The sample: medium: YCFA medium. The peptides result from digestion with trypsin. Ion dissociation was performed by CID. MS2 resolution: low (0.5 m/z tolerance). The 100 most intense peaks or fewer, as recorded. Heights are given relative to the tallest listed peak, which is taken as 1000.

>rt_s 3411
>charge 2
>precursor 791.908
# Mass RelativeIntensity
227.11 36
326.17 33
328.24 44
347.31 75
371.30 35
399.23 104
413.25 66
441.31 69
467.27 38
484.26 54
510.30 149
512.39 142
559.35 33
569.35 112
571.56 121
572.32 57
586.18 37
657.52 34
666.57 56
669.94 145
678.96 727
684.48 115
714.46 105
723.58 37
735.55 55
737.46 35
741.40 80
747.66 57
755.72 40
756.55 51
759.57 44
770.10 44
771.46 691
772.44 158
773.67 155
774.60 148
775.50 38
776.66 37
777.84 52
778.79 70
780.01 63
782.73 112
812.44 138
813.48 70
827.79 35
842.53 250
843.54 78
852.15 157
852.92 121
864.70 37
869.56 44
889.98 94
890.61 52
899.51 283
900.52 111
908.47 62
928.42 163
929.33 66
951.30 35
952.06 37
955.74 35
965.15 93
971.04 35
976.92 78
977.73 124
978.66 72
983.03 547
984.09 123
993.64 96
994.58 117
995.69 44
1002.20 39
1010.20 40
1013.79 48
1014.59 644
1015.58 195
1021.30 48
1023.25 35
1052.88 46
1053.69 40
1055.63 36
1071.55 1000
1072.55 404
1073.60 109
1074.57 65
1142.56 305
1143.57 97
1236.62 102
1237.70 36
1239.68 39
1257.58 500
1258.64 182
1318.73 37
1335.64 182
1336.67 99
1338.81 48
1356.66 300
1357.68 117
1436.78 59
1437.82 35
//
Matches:
  IIVDAGN[Deamidated]GAGGFYVTK | very strong
Modifications: deamidation on N7; Chemical formula: C72H111N17O23; Theoretical neutral mass: 1581.8039 Da; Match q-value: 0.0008; Organism: Butyrivibrio fibrisolvens; Neutral mass: 1581.801 Da; Residues the ladder does not order: none
Matched peaks: y11 1071.55, y14^2+ 678.96, y7 771.46, y10 1014.59, y13 1257.58, y11 isotope 1072.55, y12 1142.56, y14 1356.66, y9 899.51, y8 842.53, y10 isotope 1015.58, y13 isotope 1258.64, b14 1335.64, y7 isotope 772.44, y4 510.30, y14-18^2+ 669.94, b5 512.39, b9 812.44, y14 isotope 1357.68, b7 684.48, b6 569.35, y9 isotope 900.52, b12 1073.60, y6 714.46, b13 1236.62, b14 isotope 1336.67, y12 isotope 1143.57, b8 741.40, y8 isotope 843.54, y3 347.31, b9 isotope 813.48, b4 441.31, b12 isotope 1074.57, b11-18 908.47, b15 1436.78, a5 484.26, b10 869.56, y13-18 1239.68, b14-17 1318.73, b2 227.11, b12-18 1055.63, b13 isotope 1237.70, b15 isotope 1437.82, y5 657.52, b3 326.17